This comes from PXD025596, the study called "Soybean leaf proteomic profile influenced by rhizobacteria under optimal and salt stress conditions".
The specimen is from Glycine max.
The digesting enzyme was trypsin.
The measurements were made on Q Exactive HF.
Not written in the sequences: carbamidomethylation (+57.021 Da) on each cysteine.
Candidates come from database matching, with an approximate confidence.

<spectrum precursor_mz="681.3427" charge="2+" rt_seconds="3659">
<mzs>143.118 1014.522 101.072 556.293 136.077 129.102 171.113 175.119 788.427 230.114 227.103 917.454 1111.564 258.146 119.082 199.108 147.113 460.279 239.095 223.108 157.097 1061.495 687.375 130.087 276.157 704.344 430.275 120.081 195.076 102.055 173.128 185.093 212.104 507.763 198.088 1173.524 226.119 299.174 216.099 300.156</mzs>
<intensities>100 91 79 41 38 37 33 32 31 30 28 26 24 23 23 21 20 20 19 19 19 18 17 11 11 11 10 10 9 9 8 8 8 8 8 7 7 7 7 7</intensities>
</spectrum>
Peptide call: YSPPETQEIAAR
Probability correct: 0.90
Not ruled out: -
Modified residues: none
Theoretical neutral mass: 1360.6623 Da
Mass error: +6.3 ppm
Share of listed intensity explained: 45%
Bonds covered: 7 of 11
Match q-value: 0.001
Protein: adenylate kinase (LOC100784319, C6THI7)
Location: 203-214
Species: Glycine max
Observed mass: 1360.671 Da
Labelled peaks: y_1 at 175.119 | y_4 at 430.275 | y_6 at 687.375 | y_7 at 788.427 | y_8 at 917.454 | y_9 at 1014.522 | y_9^2 at 507.763 | y_10 at 1111.564 | y_10^2 at 556.293 | a_2 at 223.108 | immonium Q at 101.072 | immonium E at 102.055 | immonium Y at 136.077